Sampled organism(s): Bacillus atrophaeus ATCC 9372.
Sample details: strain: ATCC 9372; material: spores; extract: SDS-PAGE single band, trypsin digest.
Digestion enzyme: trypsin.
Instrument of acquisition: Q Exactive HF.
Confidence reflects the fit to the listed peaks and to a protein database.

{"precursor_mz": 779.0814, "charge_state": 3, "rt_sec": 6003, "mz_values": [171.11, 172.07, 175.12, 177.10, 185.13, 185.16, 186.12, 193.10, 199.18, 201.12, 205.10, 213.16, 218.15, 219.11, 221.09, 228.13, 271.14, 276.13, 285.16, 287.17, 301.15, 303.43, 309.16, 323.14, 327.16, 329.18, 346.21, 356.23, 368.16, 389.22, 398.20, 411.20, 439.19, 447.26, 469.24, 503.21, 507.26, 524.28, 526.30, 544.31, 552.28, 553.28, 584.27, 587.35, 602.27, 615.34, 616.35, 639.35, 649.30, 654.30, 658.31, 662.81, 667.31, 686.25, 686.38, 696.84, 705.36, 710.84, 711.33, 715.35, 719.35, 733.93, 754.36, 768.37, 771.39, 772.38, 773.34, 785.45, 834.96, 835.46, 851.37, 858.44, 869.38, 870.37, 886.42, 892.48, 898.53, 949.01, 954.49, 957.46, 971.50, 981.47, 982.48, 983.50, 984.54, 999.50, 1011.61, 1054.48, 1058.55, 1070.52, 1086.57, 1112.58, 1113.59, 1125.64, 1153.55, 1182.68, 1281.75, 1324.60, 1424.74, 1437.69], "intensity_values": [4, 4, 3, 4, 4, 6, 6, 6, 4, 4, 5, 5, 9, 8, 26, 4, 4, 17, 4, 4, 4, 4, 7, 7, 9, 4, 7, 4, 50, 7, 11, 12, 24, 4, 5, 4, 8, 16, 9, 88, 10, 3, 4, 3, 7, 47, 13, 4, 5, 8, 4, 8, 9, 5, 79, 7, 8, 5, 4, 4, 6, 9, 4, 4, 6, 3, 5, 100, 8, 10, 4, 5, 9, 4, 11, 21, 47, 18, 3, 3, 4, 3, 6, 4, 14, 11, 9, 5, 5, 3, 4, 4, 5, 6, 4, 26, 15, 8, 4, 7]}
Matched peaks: y2 +AK (218.15) | y3 +Q (346.21) | y4 +T (447.26) | y5 +P (544.31) | y6 +A (615.34) | y7 +A (686.38) | y8 +V (785.45) | y9 +I (898.53) | y10 +I (1011.61) | y12 +GN (1182.68) | y13 +V (1281.75) | y15²⁺ +GK (733.93) | y17²⁺ +SD (834.96) | y18²⁺ +D (892.48) | y19²⁺ +L (949.01) | y20²⁺ +A (984.54) | y22²⁺ +GF (1086.57) | b2 +YG (221.09) | b3 +F (368.16) | b4 +A (439.19) | b5 +L (552.28) | b6 +D (667.31) | b10 (1054.48) | b11 +V (1153.55) | b13 +GN (1324.60) | b13²⁺ (662.81) | b14 +I (1437.69) | b14²⁺ (719.35) | y2-NH3 (201.12) | y3-NH3 (329.18) | y5-H2O (526.30) | b6-H2O (649.30) | b13-NH3²⁺ (654.30) | b14-NH3²⁺ (710.84) | a2 (193.10) | a4 (411.20) | a5 (524.28) | int. VA (171.11) | int. GN (172.07) | int. GF-CO (177.10) | int. AL (185.13) | int. IV-CO (185.16) | int. GK (186.12) | int. GF (205.10) | int. IV (213.16) | int. FA (219.11) | int. NI (228.13) | int. VGN (271.14) | int. GFA (276.13) | int. GNI (285.16) | int. DGK (301.15) | int. PTQ-H2O (309.16) | int. PTQ (327.16) | int. GFAL (389.22) | int. APTQ (398.20) | y17²⁺ 13C (835.46)
Top hit: YGFALDSDGKVGNIIVAAPTQAK
Confidence: 99%
Monoisotopic mass: 2334.2220 Da; Bonds covered: 18 of 22; Species: Bacillus atrophaeus; Residues whose order the peaks leave open: S7-D8, G9-K10, G12-N13, A22-K23